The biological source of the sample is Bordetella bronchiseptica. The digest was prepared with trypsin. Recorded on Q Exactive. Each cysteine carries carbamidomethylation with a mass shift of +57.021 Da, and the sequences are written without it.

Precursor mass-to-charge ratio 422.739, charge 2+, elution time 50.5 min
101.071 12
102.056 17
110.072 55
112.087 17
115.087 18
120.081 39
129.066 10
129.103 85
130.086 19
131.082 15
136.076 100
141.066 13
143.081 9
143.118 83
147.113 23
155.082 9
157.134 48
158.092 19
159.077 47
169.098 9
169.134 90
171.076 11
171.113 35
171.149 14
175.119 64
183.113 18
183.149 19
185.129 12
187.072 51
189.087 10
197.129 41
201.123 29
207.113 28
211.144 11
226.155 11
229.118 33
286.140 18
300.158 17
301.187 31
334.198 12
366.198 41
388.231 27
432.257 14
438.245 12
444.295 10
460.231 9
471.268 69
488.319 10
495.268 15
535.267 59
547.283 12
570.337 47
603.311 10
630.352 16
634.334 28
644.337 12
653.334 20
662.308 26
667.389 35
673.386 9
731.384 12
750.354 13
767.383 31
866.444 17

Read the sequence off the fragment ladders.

In neutral form, the 2+ precursor at m/z 422.739 has a mass of 843.463 Da.

Take water plus a proton (19.018) as the start and read the y series from the C-terminus:
y1 175.119: +156.101 = R
y 388.231: +213.112 = a gap that may be G + R, or N + V (this step gives no order)
y 535.267: +147.036 = M(+15.99)
y 634.334: +99.067 = V
y 731.384: +97.050 = P
Last y ion to MH+: 113.09 = L/I

Result: LPVM(ox)<213.112>R, incomplete where a mass is shown. L stands for leucine or isoleucine, which have the same mass.

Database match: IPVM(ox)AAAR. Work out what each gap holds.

AAA weighs 213.111, for the gap of 213.112.
Total: 843.464 Da calculated, 843.463 Da from the precursor.

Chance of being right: 0.99
Fragment matches: 112.087 = Imm-R-NH3; 158.092 = y1-NH3; 175.119 = y1; 183.149 = a2; 211.144 = b2; 334.198 = y7-CH4SO++; 366.198 = y7++; 388.231 = y4; 471.268 = y5-CH4SO; 535.267 = y5; 570.337 = y6-CH4SO; 634.334 = y6; 667.389 = y7-CH4SO; 731.384 = y7
Probably co-isolated: IDAVVNSAGHGPK, 3+, precursor 422.23. Ions: 147.113 = y1; 229.118 = b2; 300.158 = b3; 301.187 = y3; 438.245 = y4; 495.268 = y5; 653.334 = y7; 767.383 = y8; 866.444 = y9